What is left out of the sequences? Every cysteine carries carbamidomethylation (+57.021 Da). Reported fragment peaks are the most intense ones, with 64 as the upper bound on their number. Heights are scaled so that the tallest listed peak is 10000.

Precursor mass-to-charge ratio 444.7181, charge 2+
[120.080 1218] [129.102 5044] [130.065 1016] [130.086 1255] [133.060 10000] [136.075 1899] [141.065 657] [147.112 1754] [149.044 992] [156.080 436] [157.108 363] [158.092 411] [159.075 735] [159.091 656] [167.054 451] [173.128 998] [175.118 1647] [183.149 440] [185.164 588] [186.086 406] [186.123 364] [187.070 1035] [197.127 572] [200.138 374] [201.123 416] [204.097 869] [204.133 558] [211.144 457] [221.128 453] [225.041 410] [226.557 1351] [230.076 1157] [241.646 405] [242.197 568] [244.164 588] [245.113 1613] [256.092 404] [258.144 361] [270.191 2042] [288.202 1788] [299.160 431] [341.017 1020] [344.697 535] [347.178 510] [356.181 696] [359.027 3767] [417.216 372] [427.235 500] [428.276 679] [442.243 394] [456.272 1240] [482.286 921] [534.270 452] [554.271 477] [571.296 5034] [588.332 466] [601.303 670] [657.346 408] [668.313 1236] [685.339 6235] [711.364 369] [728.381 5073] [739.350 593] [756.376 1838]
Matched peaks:
y1 133.06
immonium W 159.09
y2-18 186.09
y2-17 187.07
y2 204.10
internal DN 230.08
a2 242.20
b2 270.19
a3 428.28
b3 456.27
b4-17 554.27
b4 571.30
a5 657.35
b5-17 668.31
b5 685.34
a6 728.38
b6-17 739.35
b6 756.38
Best candidate: RLWDNAN
Conf.: near certain, 98%
PTMs: none
Calculated monoisotopic mass: 887.4250 Da
Error: -3.7 ppm
Bonds covered: 5 of 6
Protein: 8-amino-7-ketopelargonate synthase (Ferpe_1636, H9UDV1)
Protein's organism: Fervidobacterium pennivorans
Specificity: one end was not made by the enzyme
Order not shown by the fragments: R1-L2

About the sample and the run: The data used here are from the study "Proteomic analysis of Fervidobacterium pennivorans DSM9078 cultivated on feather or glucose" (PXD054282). Species sampled: Fervidobacterium pennivorans DSM 9078. Sample details: strain: DSM 9078; genome: CP003260. Digestion protease: trypsin. The instrument was Orbitrap Exploris 480.